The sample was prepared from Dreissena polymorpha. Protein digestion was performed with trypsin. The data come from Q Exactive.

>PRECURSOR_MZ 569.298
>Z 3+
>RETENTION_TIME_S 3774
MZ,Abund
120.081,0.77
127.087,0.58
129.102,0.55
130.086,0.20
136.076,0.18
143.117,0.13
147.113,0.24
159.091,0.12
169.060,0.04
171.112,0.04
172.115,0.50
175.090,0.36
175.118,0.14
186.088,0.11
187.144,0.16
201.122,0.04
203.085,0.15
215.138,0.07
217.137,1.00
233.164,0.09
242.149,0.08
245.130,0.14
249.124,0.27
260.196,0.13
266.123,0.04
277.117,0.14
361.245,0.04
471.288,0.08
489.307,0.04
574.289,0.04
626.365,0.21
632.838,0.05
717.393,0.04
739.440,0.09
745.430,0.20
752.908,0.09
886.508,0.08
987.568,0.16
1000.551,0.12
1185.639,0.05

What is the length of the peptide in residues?
The peptide is 14 residues long.

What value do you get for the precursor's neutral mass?
Computed: 1704.872 Da. Method: (m/z − 1.00728) × 3.

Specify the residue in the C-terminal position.
Lysine, i.e. K.

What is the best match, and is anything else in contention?
MIFEGQNFIHQTLK
Certainty: 99%
Other candidates: n/a

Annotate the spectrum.
Imm-F at 120.081; y1-H2O at 129.102; y1-NH3 at 130.086; y1 at 147.113; internal GQ at 186.088; internal TL-CO at 187.144; internal TL at 215.138; a2 at 217.137; b2 at 245.130; internal FE-CO at 249.124; y2 at 260.196; internal HQ at 266.123; internal FE at 277.117; y3 at 361.245; y4-H2O at 471.288; y4 at 489.307; y5 at 626.365; y6 at 739.440; y7 at 886.508; y8 at 1000.551; y10 at 1185.639

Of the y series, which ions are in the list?
y1, y2, y3, y4, y5, y6, y7, y8 and y10.